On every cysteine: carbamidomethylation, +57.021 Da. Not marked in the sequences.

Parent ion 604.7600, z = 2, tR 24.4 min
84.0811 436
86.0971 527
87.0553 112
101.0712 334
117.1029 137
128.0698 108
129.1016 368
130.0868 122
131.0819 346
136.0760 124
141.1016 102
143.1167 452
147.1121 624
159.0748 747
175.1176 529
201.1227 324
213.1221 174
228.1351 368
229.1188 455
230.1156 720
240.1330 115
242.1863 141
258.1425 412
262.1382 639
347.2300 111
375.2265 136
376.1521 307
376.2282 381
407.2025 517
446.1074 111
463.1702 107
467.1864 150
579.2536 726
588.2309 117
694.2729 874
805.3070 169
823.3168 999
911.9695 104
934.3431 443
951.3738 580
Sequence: SAVQEN[+0.9840]GDTMR
Estimated confidence: 0.99
Mods: deamidation on N6; Formula: C46H77N15O21S; Error: -7.0 ppm; Intensity explained: 49%; Cleavages seen: 7 of 10; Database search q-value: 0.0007; Protein match: Glutamate synthase [NADH] (GLT1, Q12680); Protein positions: 977-987; Neutral mass: 1207.505 Da; Order taken from the database: S1-A2, G7-D8, T9-M10
Assignments: 101.0712 (imm Q) | 131.0819 (a2) | 159.0748 (b2) | 175.1176 (y1) | 240.1330 (b3-H2O) | 258.1425 (b3) | 407.2025 (y3) | 467.1864 (y8-H2O++) | 579.2536 (y5) | 694.2729 (y6) | 805.3070 (y7-H2O) | 823.3168 (y7) | 934.3431 (y8-NH3) | 951.3738 (y8)

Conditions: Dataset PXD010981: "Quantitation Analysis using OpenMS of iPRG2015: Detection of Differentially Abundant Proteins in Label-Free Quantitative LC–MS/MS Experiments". Sample: Saccharomyces cerevisiae. Conditions of this sample: strain: S288c (ATCC 204508); material: tryptic digest of whole cells with spiked-in protein digests; spike-in mixture: sample 1. Enzymatic digestion was performed using trypsin. Tandem mass spectra were obtained on Q Exactive by means of HCD fragmentation.